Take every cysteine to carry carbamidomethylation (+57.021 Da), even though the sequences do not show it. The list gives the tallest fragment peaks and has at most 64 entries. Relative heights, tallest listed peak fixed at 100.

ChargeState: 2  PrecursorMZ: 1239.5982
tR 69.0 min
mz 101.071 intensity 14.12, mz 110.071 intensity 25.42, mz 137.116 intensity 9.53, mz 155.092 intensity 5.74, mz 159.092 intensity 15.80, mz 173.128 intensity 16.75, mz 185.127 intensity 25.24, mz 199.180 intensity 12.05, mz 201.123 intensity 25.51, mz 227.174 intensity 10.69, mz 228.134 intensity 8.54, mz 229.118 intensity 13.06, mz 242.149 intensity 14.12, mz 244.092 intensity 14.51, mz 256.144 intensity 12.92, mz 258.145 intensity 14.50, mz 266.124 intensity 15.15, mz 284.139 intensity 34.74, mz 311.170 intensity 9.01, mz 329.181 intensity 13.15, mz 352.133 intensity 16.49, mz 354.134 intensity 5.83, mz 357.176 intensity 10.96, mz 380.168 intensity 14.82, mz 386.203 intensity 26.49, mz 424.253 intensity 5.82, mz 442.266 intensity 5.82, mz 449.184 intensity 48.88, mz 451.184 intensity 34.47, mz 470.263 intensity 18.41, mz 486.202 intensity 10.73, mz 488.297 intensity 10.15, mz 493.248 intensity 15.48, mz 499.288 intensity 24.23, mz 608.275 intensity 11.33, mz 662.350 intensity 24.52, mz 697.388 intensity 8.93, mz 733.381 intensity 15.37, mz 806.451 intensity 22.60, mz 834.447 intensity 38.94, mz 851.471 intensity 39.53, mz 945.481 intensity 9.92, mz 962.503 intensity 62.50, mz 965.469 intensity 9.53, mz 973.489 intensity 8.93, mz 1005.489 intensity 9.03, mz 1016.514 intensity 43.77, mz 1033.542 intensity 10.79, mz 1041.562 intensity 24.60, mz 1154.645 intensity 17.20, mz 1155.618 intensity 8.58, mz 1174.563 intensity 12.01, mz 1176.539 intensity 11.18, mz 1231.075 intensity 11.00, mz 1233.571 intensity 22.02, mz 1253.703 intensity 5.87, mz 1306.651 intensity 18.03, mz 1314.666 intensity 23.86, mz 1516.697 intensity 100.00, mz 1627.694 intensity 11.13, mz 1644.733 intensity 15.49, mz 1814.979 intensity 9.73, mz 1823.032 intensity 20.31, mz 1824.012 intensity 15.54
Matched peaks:
101.071: Imm-Q
110.071: Imm-H
159.092: Imm-W
173.128: int. LS-CO
185.127: y1
199.180: a2
201.123: int. LS
227.174: b2
228.134: int. LGG
229.118: int. DL
242.149: int. LQ
244.092: int. QD
256.144: int. PW-CO
266.124: int. HQ
284.139: int. PW
357.176: int. LQD
380.168: int. GGHQ
386.203: y3
442.266: a4
470.263: b4
499.288: y4
608.275: y10-H2O++
662.350: y5
697.388: b7
733.381: y6
806.451: a8
834.447: b8
945.481: b9-NH3
962.503: b9
1016.514: y8
1041.562: b10-H2O
1174.563: y20-NH3++
1176.539: y9
1231.075: prec-NH3++
1233.571: y10
1516.697: y12
1644.733: y13
Best hit: LLQDLGGHQPWGCPWAYLSNR(+10.01) (prob. 0.99)
Modified residues: a heavy SILAC label on R21; Monoisotopic mass: 2477.1938 Da; Precursor error: -4.8 ppm; Explained intensity: 66%; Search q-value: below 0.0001; Protein: TATA box-binding protein-associated factor RNA polymerase I subunit C (TAF1C, Q15572); Residues: 150-170; Observed mass: 2477.182 Da; Order taken from the database: Q3-D4, L5-G7, P10-W11, P14-W15, S19-N20

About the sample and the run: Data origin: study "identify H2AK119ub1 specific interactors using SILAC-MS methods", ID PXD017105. organism=Homo sapiens. Experimental condition: strain: HEK293T; material: nuclear extract pull-down; extract: mononucleosome pull-down, in-gel digest; bait: H2AK119ub1 mononucleosome and unmodified H2A mononucleosome mixed. Proteolytic enzyme: trypsin. How were the spectra acquired? On Q Exactive, using HCD.